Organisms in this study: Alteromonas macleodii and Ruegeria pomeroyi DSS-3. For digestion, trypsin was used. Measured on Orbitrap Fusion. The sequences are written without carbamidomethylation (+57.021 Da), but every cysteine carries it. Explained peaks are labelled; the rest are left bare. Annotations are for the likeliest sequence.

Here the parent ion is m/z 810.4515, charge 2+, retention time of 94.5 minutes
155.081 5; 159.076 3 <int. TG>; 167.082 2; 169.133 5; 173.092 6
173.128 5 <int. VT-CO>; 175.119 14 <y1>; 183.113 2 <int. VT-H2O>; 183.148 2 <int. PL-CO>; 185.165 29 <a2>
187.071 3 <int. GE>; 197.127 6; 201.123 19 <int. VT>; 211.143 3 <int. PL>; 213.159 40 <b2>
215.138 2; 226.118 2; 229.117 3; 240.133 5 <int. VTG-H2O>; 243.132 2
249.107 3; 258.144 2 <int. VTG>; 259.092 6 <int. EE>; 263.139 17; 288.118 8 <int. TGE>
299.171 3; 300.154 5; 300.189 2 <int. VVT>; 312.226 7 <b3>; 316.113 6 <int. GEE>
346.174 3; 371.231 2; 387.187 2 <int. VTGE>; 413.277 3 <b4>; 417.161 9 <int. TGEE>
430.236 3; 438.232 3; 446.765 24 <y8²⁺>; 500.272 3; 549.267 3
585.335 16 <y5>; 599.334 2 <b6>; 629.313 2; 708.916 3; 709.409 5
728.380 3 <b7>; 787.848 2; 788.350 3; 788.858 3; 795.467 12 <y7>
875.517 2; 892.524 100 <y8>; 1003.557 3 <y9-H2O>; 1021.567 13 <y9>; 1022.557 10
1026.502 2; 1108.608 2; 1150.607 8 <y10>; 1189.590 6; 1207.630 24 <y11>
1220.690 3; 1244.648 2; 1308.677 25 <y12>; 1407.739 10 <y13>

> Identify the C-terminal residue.
That is arginine (R).

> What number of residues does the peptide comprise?
15 residues in total.

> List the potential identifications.
LVVTGEEPPLPLAER - 0.99

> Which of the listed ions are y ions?
y1, y5, y7, y8, y9, y10, y11, y12 and y13.

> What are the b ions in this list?
b2, b3, b4, b6 and b7.